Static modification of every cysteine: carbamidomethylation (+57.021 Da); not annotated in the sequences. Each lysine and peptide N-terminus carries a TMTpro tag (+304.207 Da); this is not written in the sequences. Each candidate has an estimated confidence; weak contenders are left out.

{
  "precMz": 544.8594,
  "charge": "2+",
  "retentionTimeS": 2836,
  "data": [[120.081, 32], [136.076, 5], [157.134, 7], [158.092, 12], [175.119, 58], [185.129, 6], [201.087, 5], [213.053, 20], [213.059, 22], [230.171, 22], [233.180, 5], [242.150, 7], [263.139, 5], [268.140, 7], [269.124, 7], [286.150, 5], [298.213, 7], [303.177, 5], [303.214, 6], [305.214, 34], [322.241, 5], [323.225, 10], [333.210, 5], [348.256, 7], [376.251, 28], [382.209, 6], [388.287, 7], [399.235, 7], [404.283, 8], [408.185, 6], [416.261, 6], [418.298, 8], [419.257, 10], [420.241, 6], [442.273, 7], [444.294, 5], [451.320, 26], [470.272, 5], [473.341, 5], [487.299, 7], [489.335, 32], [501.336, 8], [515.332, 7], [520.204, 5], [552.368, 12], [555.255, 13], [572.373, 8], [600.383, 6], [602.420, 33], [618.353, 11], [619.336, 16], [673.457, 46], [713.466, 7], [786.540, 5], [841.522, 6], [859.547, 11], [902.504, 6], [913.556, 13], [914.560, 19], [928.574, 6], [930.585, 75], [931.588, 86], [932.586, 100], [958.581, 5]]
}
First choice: ALLALQR (high, 99%)
PTMs: only the fixed ones
Elemental formula: C43[13C]7H90N12[15N]2O12
Theoretical neutral mass: 1087.7038 Da
Precursor error: +0.4 ppm
Bonds covered: 6 of 6
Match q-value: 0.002
Protein: Tetratricopeptide repeat protein 7B (Ttc7b, A0A8I6A7F1)
Position in protein: 500-506
Stretches of unproven order: none
Explained peaks: 175.119: y1; 303.177: y2; 416.261: y3; 487.299: y4; 600.383: y5; 713.466: y6; 376.251: b1; 489.335: b2; 602.420: b3; 673.457: b4; 786.540: b5; 158.092: y1-NH3; 286.150: y2-NH3; 399.235: y3-NH3; 470.272: y4-NH3; 348.256: a1; 298.213: int(LLA); 305.214: cleaved tag

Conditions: The sample originates from Rattus norvegicus. Recorded for this sample: material: whole brain. Peptides were produced with trypsin as the protease. Precursors were fragmented using HCD; instrument: Orbitrap Fusion.